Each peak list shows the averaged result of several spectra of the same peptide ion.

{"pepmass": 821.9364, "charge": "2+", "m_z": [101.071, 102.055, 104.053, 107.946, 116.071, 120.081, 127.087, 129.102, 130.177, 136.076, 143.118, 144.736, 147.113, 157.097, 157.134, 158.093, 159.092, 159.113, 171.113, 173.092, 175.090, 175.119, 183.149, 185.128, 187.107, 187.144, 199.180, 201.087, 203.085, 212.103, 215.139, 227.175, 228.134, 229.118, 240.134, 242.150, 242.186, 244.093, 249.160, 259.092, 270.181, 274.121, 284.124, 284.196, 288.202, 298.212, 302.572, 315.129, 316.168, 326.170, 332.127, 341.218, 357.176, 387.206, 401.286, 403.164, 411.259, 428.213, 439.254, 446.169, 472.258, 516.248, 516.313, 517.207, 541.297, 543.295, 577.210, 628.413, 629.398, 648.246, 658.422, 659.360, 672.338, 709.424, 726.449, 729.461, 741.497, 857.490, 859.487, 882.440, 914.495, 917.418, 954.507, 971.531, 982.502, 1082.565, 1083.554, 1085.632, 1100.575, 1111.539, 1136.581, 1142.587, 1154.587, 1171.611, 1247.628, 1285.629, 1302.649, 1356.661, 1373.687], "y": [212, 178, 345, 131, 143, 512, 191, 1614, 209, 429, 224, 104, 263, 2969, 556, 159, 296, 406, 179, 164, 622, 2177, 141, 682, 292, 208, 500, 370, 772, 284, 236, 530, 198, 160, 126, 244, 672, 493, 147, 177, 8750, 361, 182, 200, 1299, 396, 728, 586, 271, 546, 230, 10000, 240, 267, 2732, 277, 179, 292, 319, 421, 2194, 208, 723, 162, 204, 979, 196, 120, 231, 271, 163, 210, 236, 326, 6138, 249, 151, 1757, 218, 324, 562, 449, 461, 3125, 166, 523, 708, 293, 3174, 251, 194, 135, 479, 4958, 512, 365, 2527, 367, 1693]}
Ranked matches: {"(+43.01)-LIAMAENMPIDILR": "very high"}
Chemical formula: C71H123N19O21S2
Intensity explained: 85%
Organism: Escherichia coli
Explained peaks:
102.06 → E immonium
104.05 → M immonium
129.10 → a1+
157.10 → b1+
157.13 → internal IA-CO
158.09 → y1-NH3+
173.09 → internal AE-CO
175.09 → internal AM-CO
175.12 → y1+
185.13 → internal IA
199.18 → internal IL-CO
201.09 → internal AE
203.09 → internal AM
227.18 → internal IL
229.12 → internal ID
242.19 → a2+
244.09 → internal EN
270.18 → b2+
274.12 → internal AMA
288.20 → y2+
315.13 → internal AEN
316.17 → internal IAM
326.17 → internal PID
332.13 → internal MAE
341.22 → b3+
387.21 → internal IAMA
401.29 → y3+
403.16 → internal AMAE
439.25 → internal PIDI
446.17 → internal MAEN
472.26 → b4+
516.31 → y4+
543.30 → b5+
629.40 → y5+
672.34 → b6+
709.42 → y6-NH3+
726.45 → y6+
857.49 → y7+
917.42 → b8+
954.51 → y8-NH3+
971.53 → y8+
1082.57 → y9-H2O+
1083.55 → y9-NH3+
1100.58 → y9+
1154.59 → y10-NH3+
1171.61 → y10+
1285.63 → y11-NH3+
1302.65 → y11+
1356.66 → y12-NH3+
1373.69 → y12+

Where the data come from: This sample is of Escherichia coli origin. Fragmentation used: HCD.